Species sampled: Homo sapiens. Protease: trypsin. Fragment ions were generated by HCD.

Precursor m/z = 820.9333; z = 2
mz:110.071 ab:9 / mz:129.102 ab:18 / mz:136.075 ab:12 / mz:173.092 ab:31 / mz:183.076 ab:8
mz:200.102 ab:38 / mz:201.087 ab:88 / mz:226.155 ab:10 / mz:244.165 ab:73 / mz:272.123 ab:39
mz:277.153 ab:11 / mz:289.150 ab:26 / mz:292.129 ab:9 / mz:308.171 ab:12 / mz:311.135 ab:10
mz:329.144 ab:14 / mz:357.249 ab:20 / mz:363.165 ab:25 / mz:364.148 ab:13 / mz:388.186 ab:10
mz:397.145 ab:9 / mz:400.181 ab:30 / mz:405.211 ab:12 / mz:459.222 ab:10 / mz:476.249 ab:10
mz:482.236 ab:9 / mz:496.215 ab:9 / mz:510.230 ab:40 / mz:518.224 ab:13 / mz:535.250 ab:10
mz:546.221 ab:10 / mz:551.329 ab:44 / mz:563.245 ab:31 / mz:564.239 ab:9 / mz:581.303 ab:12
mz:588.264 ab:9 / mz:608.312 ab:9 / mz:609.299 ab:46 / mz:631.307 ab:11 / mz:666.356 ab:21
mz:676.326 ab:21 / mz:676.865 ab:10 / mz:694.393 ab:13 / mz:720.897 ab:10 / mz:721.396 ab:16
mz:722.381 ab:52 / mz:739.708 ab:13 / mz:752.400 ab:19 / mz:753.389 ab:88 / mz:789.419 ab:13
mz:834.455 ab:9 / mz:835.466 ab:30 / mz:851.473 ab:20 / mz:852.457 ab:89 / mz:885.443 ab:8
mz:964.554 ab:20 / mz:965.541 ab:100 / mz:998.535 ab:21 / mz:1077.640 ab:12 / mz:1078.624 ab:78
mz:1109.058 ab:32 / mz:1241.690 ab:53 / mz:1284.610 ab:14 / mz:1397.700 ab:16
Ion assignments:
y2 +PK: 244.165
y3 +L: 357.249
y5 +GH: 551.329
y6 +N(+0.98): 666.356
y7 +S: 753.389
y8 +V: 852.457
y9 +L: 965.541
y10 +L: 1078.624
y11 +Y: 1241.690
y13(2+) +AQ: 720.897
b2 +AE: 201.087
b3 +A: 272.123
b4 +Q: 400.181
b5 +Y: 563.245
b6 +L: 676.326
b7 +L: 789.419
b12: 1284.610
b13 +L: 1397.700
y1-H2O: 129.102
y2-H2O: 226.155
y12-NH3(2+): 676.865
b2-H2O: 183.076
b5-NH3: 546.221
a2: 173.092
a5: 535.250
internal AQ: 200.102
internal YL: 277.153
internal QY: 292.129
internal GHL: 308.171
internal EAQ-H2O: 311.135
internal EAQ: 329.144
internal AQY: 363.165
internal SN(+0.98)GH: 397.145
internal QYL: 405.211
internal AQYL: 476.249
imm H: 110.071
imm Y: 136.075
y13(2+) iso1: 721.396
Best hit: AEAQYLLVSN(+0.98)GHLPK
Est. probability: 99%
Modifications: deamidation on N10; Formula: C74H117N19O23; Calculated monoisotopic mass: 1639.8570 Da; Matched intensity: 70%; Species: Homo sapiens; Observed mass: 1639.852 Da; Order not fixed by the main ion series: A1-E2, G11-H12, P14-K15